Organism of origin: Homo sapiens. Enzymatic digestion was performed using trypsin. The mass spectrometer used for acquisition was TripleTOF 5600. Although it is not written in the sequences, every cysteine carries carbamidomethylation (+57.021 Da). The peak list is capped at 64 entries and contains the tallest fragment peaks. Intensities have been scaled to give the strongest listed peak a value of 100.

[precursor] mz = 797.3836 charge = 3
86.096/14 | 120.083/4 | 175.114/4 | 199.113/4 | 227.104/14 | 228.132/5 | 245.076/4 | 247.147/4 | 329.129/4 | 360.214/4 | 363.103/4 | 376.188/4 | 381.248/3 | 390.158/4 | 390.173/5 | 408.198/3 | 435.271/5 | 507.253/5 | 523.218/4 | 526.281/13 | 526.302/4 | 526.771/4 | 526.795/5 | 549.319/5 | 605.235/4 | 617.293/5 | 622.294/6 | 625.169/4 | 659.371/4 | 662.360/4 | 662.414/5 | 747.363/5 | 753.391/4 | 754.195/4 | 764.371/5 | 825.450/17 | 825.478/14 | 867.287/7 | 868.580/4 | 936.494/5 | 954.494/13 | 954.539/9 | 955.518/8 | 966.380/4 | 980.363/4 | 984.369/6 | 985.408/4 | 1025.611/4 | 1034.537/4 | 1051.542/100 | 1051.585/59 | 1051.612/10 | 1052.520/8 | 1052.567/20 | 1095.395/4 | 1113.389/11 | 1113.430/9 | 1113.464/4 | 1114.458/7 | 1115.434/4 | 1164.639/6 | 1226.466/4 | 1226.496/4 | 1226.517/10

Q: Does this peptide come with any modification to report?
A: Yes, report oxidation on M4.

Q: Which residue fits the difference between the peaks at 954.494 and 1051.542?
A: The gap amounts to 97.048; the matching residue is proline (P) at residue mass 97.053.

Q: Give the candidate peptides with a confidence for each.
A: VFIM[Oxidation]DSCDELIPEYLNFIR (almost certain)

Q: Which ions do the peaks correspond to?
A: [(435.271, "y3"), (549.319, "y4"), (825.450, "y6"), (954.494, "y7"), (1051.542, "y8"), (526.281, "y8(2+)"), (1164.639, "y9"), (247.147, "b2"), (622.294, "b5"), (984.369, "b8"), (1113.430, "b9"), (1226.517, "b10"), (936.494, "y7-H2O"), (1034.537, "y8-NH3"), (966.380, "b8-H2O"), (1095.395, "b9-H2O"), (227.104, "internal PE"), (228.132, "internal LN"), (245.076, "internal DE"), (523.218, "internal FIM[Oxidation]D"), (617.293, "internal PEYLN"), (86.096, "immonium L/I"), (120.083, "immonium F")]